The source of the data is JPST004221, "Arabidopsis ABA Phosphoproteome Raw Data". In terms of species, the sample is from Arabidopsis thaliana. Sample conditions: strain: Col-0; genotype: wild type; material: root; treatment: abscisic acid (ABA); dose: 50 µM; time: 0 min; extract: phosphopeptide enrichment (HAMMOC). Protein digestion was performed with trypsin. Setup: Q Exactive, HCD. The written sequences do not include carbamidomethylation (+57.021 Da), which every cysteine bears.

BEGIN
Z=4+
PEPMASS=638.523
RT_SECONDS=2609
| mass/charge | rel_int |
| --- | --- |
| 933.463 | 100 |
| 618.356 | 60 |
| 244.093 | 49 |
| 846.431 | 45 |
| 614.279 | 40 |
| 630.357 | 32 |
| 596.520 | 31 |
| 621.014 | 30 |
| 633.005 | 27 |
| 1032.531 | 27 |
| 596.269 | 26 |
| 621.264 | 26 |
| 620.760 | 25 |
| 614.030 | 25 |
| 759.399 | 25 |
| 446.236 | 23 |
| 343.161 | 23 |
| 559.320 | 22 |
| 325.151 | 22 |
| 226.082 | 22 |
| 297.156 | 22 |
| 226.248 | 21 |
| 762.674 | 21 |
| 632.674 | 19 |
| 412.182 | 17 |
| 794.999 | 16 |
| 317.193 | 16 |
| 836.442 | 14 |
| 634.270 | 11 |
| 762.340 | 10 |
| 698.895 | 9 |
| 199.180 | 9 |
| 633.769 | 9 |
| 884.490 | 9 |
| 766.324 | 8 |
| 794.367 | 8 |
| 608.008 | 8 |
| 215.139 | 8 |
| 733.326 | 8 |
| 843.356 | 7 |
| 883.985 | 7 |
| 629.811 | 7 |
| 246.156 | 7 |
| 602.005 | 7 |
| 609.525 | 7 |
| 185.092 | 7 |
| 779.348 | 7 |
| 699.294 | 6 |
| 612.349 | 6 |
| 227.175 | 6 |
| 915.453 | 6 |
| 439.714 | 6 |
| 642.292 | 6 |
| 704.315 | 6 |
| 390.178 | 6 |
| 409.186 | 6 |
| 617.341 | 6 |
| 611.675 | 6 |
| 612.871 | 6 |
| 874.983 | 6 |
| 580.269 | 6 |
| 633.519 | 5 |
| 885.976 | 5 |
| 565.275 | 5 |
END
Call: APSSSEGWEHQQPAT[+79.9663]VHGYQM[+15.9949]K
Match probability: 0.80
Lower-ranked matches: none close
Observed mass: 2550.063 Da
Peak annotations: y5 = 642.292, y6 = 779.348, y6++ = 390.178, y7++ = 439.714, y20+++ = 794.999, y21++++ = 620.760, b4 = 343.161, y10-H3PO4++ = 565.275, y12-H2O++ = 733.326, b4-H2O = 325.151, b5-H2O = 412.182, p-H3PO4++++ = 614.030, p-NH3++++ = 634.270, p-H3PO4++++ isotope = 614.279, y21++++ isotope = 621.014, y21++++ 2nd isotope = 621.264
Likely also present: ENVSSEALEAAR, charge 2, m/z 638.31; its peaks: b2 = 244.093, y2 = 246.156, y3 = 317.193, y4 = 446.236, y5 = 559.320, y6 = 630.357, y7 = 759.399, y8 = 846.431, y9 = 933.463, y10 = 1032.531